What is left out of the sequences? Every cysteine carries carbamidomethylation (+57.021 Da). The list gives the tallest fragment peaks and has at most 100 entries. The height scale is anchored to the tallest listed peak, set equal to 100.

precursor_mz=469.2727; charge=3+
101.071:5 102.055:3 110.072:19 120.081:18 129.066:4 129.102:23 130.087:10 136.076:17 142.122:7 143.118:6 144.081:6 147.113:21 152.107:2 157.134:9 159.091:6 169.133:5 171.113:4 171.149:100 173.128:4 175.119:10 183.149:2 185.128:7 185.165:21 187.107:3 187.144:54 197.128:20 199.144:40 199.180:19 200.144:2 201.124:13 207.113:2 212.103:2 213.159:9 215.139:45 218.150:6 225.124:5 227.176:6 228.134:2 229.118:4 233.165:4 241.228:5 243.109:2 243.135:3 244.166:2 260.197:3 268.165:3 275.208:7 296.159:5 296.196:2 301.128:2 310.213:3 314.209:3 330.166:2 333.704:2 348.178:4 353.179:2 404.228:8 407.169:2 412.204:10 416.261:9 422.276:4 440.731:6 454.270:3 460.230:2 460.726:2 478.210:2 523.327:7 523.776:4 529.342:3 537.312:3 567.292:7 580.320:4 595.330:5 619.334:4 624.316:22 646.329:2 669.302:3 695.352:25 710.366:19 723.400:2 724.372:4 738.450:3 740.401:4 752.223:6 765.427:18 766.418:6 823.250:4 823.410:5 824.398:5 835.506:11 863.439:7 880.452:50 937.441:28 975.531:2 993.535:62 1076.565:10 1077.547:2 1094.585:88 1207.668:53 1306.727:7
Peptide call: VVITIDNQTFKK
Estimated confidence: 0.99
Formula: C64H108N16O19
Calculated mass: 1404.7977 Da
Share of listed intensity explained: 63%
Peak annotations:
- imm Q, 101.071
- imm F, 120.081
- y1-H2O, 129.102
- y1-NH3, 130.087
- y1, 147.113
- a2, 171.149
- int(VI-CO), 185.165
- int(IT-CO), 187.144
- int(IT-H2O), 197.128
- b2, 199.144
- int(ID-CO), 201.124
- int(VI), 213.159
- int(IT), 215.139
- int(ID), 229.118
- int(NQ), 243.109
- y2, 275.208
- int(VIT-H2O), 296.196
- int(VIT), 314.209
- int(TID), 330.166
- y3, 422.276
- y7++, 440.731
- y4, 523.327
- y10-H2O++, 595.330
- y6, 765.427
- y7, 880.452
- y8-H2O, 975.531
- y8, 993.535
- y9-H2O, 1076.565
- y9, 1094.585
- y10, 1207.668
- y11, 1306.727

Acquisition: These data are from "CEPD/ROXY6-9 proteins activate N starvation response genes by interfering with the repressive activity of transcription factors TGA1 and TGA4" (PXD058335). The biological material was derived from Arabidopsis thaliana. Proximity labeling (TurboID) was used to identify proteins near the glutaredoxin-like protein ROXY9/CEPD in Arabidopsis roots, to understand how CEPDs activate nitrogen starvation response genes through TGA1/TGA4 transcription factors. Roots from UBQ10:HA2-TurboID-ROXY9 lines (cepd quadruple mutant background) and a UBQ10:HA2-TurboID control line, grown under full-nutrition or full-to-low nitrogen transfer regimes, were biotin-labeled in 4 independent experiments. Sample details: strain: Col-0; material: root; treatment: biotin 150 µM, 1 h; extract: streptavidin pull-down of biotinylated proteins. Protease for the digest: trypsin. Spectra were acquired on Q Exactive HF. The software merged each recognised isotope cluster into one peak at charge 1.